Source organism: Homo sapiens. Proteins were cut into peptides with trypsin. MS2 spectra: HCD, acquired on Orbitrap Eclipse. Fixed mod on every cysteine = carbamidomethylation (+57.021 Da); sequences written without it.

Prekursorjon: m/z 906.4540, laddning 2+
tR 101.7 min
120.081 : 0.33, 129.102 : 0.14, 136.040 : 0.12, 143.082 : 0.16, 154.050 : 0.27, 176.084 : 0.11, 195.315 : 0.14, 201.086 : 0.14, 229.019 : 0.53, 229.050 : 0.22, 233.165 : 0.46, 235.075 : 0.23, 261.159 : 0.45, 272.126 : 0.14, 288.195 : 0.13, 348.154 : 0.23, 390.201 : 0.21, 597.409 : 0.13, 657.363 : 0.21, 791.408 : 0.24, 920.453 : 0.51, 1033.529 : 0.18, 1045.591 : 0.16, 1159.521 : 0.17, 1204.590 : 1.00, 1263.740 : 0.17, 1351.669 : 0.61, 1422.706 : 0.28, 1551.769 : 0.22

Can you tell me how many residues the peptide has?
Residues: 15.

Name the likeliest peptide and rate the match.
LFEAFGNIEECTILR
Assignment confidence: 99%

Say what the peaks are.
y10 at 1204.590, y11 at 1351.669, y7 at 920.453, a2 at 233.165, b2 at 261.159, imm F at 120.081, y12 at 1422.706, y6 at 791.408, internal FEA at 348.154, b3 at 390.201, y8 at 1033.529, internal EA at 201.086

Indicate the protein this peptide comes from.
CUGBP Elav-like family member 4 (CELF4, Q9BZC1), residues 171 to 185.

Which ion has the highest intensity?
The peak at m/z 1204.590 is y10: the last 10 residues (GNIEECTILR), charge 1+.

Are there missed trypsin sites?
None present.

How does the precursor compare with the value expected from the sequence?
By calculation the m/z is 906.4535, which means an error of +0.6 ppm.